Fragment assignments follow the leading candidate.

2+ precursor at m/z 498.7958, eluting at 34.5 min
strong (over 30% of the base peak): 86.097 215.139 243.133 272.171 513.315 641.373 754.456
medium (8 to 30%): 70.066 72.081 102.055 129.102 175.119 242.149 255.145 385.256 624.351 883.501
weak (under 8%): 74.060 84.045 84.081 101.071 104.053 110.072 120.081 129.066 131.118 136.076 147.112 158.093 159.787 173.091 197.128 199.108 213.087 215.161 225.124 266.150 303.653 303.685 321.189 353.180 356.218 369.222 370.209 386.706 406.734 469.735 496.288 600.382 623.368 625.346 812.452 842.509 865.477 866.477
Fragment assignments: 175.12: y1 +R, 272.17: y2 +P, 385.26: y3 +L, 513.32: y4 +Q, 641.37: y5 +Q, 321.19: y5++, 754.46: y6 +L, 883.50: y7 +E, 243.13: b2 +LE, 356.22: b3 +L, 158.09: y1-NH3, 255.15: y2-NH3, 496.29: y4-NH3, 624.35: y5-NH3, 369.22: y6-NH3++, 866.48: y7-NH3, 225.12: b2-H2O, 215.14: a2, 242.15: int(LQ), 370.21: int(LQQ), 70.07: immonium P, 84.05: immonium E-H2O, 86.10: immonium L/I, 101.07: immonium Q, 102.06: immonium E
Match: LELQQLPR (99%)
Modifications: none
Chemical formula: C44H77N13O13
Error: +0.7 ppm
Share of listed intensity explained: 85%
Bonds covered: 7 of 7
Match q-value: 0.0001
Precursor neutral mass: 995.577 Da
Order taken from the database: none

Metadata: The sample was obtained from Burkholderia sp. H5.7(2011). The sample: strain: SRS-46; genome: SAMN08567954; material: cells; treatment: untreated (no uranium); dose: 0 µM uranium; time: 1 day; medium: 4 M medium with 0.04% yeast extract. Digest: trypsin. Instrument used: Q Exactive.